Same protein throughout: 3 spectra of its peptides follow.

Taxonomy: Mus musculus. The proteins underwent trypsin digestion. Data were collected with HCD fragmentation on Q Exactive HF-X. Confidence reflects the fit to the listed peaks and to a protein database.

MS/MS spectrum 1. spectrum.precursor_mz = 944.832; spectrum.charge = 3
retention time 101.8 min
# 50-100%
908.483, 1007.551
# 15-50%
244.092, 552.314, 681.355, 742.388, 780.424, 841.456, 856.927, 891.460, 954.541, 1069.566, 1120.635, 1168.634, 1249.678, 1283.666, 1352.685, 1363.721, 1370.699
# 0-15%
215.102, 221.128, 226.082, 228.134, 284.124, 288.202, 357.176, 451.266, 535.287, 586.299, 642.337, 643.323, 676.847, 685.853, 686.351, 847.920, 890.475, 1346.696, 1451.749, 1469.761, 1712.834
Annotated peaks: 215.10 is DV internal, 221.13 is a2, 226.08 is NE-H2O internal, 228.13 is VQ internal, 244.09 is NE internal, 288.20 is y2, 357.18 is NEL internal, 451.27 is y3, 535.29 is b10++, 552.31 is y4, 586.30 is b5, 642.34 is b12++, 643.32 is b6, 676.85 is b13-H2O++, 681.36 is y5, 685.85 is b13++, 686.35 is b13++ 13C, 742.39 is b7, 780.42 is y6, 841.46 is b8, 847.92 is b16-H2O++, 856.93 is b16++, 890.48 is y7-H2O, 891.46 is y7-NH3, 908.48 is y7, 954.54 is b9, 1007.55 is y8, 1069.57 is b10, 1120.64 is y9, 1168.63 is b11, 1249.68 is y10, 1283.67 is b12, 1346.70 is y11-NH3, 1352.69 is b13-H2O, 1363.72 is y11, 1370.70 is b13, 1451.75 is b14-H2O, 1469.76 is b14, 1712.83 is b16
Best match: TFSLHGVVLDVDSVNELVQVETYLR (confidence 99%)

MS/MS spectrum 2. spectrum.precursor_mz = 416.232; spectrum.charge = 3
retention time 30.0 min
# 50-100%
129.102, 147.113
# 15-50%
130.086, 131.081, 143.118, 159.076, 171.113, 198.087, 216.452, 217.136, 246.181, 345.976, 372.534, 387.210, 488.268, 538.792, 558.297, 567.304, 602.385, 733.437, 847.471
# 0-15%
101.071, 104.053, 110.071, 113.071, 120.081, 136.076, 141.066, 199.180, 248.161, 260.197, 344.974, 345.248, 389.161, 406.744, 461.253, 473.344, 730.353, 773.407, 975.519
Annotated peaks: 104.05 is imm M, 129.10 is y1-H2O, 130.09 is y1-NH3, 131.08 is GT-CO internal, 141.07 is GT-H2O internal, 143.12 is a2, 147.11 is y1, 159.08 is GT internal, 171.11 is b2, 246.18 is y2, 345.25 is y3, 473.34 is y4, 488.27 is y9++, 538.79 is y10++, 558.30 is y11-H2O++, 567.30 is y11++, 602.39 is y5, 847.47 is y7, 975.52 is y9
Best match: LGTGANMEKVVK (confidence 99%)

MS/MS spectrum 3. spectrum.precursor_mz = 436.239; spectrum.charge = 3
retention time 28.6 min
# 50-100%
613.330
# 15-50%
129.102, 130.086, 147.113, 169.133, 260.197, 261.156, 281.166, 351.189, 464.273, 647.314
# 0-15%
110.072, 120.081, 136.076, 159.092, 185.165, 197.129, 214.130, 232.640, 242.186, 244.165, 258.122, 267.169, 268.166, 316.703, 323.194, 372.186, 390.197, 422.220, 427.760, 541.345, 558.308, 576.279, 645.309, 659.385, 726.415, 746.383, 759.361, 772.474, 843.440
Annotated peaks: 110.07 is imm H, 129.10 is y1-H2O, 130.09 is y1-NH3, 147.11 is y1, 159.09 is imm W, 169.13 is PV-CO internal, 197.13 is PV internal, 214.13 is b2, 232.64 is b4++, 258.12 is AW internal, 261.16 is y2, 268.17 is PVA internal, 281.17 is b5++, 323.19 is a3, 351.19 is b3, 372.19 is y3-H2O, 390.20 is y3, 422.22 is y7++, 464.27 is b4, 576.28 is y4, 647.31 is y5, 746.38 is y6, 843.44 is y7
Best match: GRHIPVAWENK (confidence 99%)

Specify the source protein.
HECT domain E3 ubiquitin protein ligase 4 (Hectd4, E9Q2E4).